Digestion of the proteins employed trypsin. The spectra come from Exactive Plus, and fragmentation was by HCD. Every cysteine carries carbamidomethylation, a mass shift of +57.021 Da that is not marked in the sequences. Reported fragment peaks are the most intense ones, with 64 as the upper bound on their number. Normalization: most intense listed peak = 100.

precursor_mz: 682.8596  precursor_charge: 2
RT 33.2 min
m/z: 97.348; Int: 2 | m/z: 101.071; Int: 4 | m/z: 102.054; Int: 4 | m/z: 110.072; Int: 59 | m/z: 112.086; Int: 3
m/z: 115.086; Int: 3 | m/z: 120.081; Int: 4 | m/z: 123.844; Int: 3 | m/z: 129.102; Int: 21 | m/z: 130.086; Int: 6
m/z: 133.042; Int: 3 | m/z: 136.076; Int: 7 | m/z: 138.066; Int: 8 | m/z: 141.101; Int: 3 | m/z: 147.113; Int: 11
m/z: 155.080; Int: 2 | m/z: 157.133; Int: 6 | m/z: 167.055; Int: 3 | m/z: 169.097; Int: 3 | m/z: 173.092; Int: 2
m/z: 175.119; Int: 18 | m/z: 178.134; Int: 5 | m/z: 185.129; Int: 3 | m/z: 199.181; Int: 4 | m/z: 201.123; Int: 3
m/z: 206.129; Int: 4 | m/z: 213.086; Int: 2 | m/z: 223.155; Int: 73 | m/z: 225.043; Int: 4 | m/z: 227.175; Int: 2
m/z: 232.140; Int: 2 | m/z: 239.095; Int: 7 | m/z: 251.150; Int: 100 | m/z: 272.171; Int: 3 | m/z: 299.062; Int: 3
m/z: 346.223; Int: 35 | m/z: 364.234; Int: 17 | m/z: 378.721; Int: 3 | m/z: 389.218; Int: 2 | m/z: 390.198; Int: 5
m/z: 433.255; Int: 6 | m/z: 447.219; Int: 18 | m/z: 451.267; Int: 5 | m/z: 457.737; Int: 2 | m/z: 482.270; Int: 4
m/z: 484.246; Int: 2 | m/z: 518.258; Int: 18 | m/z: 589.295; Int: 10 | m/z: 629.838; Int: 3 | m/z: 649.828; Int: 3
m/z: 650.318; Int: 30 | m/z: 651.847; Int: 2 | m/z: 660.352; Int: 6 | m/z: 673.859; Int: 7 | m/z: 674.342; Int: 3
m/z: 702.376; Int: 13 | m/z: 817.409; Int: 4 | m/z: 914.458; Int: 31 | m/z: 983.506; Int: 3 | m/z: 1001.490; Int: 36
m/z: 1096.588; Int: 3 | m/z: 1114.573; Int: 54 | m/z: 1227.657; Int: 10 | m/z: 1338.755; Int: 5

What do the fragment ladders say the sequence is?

With m/z 682.8596 and charge 2+, the precursor has a neutral mass of 1363.705 Da.

y series | from C-terminus | start H2O + H+ (19.018):
y1 147.113: +128.095 = K
y(n) 390.198: +243.085 = perhaps D + Q, or E + N, or G + W (order unknown)
y(n) 447.219: +57.021 = G
y(n) 518.258: +71.039 = A
y(n) 589.295: +71.037 = A
y(n) 702.376: +113.081 = L/I
y(n) 817.409: +115.033 = D
y(n) 914.458: +97.049 = P
y(n) 1001.490: +87.032 = S
y(n) 1114.573: +113.083 = L/I
y(n) 1227.657: +113.084 = L/I
Whole peptide (MH+) minus the last y ion: 137.05 = H

Stepping through the b ions from the N-terminus, beginning from a proton (1.007):
b2 251.150: +250.143 = perhaps H + L/I (order unknown)
b3 364.234: +113.084 = L/I
b4 451.267: +87.033 = S

Reading, N- to C-terminus: HLLSPDLAAG(243.085 Da)K (unresolved stretches are given as masses). L stands for leucine or isoleucine, which have the same mass.

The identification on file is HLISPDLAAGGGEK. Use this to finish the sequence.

Gap 243.085 -> GGE (243.086)
Its calculated mass is 1363.710 Da, and the precursor gives 1363.705.

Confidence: firm
Peak identities: 102.05 -> E immonium | 110.07 -> H immonium | 129.10 -> y1-18 | 130.09 -> y1-17 | 147.11 -> y1 | 157.13 -> int(LA-28) | 185.13 -> int(LA) | 199.18 -> int(LI-28) | 201.12 -> int(IS) | 213.09 -> int(PD) | 223.16 -> a2 | 227.18 -> int(LI) | 251.15 -> b2 | 346.22 -> b3-18 | 364.23 -> b3 | 390.20 -> y4 | 433.26 -> b4-18 | 447.22 -> y5 | 451.27 -> b4 | 457.74 -> y10^2+ | 518.26 -> y6 | 589.30 -> y7 | 673.86 -> precursor-18^2+ | 674.34 -> precursor-17^2+ | 702.38 -> y8 | 817.41 -> y9 | 914.46 -> y10 | 1001.49 -> y11 | 1114.57 -> y12 | 1227.66 -> y13